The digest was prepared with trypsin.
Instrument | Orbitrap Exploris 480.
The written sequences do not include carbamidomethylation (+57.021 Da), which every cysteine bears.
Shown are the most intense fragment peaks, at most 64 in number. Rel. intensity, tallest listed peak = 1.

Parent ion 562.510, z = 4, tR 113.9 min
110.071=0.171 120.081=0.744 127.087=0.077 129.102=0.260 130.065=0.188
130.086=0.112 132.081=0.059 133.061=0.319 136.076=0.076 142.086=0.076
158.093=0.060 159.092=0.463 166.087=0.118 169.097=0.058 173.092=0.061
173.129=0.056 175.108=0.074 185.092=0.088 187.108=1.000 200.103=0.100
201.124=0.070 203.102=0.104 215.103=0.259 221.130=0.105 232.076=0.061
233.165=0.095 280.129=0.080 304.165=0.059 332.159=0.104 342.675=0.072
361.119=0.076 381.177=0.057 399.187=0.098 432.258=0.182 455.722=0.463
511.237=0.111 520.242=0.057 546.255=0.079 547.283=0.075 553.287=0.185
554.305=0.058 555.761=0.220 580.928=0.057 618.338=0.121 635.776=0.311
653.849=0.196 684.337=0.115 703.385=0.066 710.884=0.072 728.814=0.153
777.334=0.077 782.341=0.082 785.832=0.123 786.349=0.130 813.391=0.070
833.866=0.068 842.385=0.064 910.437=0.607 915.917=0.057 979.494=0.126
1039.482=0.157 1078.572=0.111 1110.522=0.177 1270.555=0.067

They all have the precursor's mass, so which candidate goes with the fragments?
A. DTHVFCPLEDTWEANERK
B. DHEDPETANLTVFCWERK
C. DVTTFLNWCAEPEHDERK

Best fit: C
Per candidate, the matched b and y ions number 1 for A, 2 for B and 18 for C.

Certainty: very high, 99%
Ion assignments: 110.071: imm H; 120.081: imm F; 129.102: y1-H2O; 130.086: y1-NH3; 159.092: imm W; 173.129: internal VT-CO; 175.108: internal TT-CO; 185.092: internal TT-H2O; 187.108: a2; 201.124: internal VT; 203.102: internal TT; 215.103: b2; 232.076: internal CA; 342.675: y5^2+; 361.119: internal CAE; 399.187: b4-H2O; 432.258: y3; 455.722: y7^2+; 511.237: y8-H2O^2+; 520.242: y8^2+; 546.255: b5-H2O; 547.283: y4; 555.761: y9^2+; 635.776: y10^2+; 684.337: y5; 728.814: y11^2+; 777.334: y12-NH3^2+; 785.832: y12^2+; 813.391: y6; 833.866: y13-NH3^2+; 842.385: y13^2+; 910.437: y7; 915.917: y14^2+; 1039.482: y8; 1110.522: y9; 1270.555: y10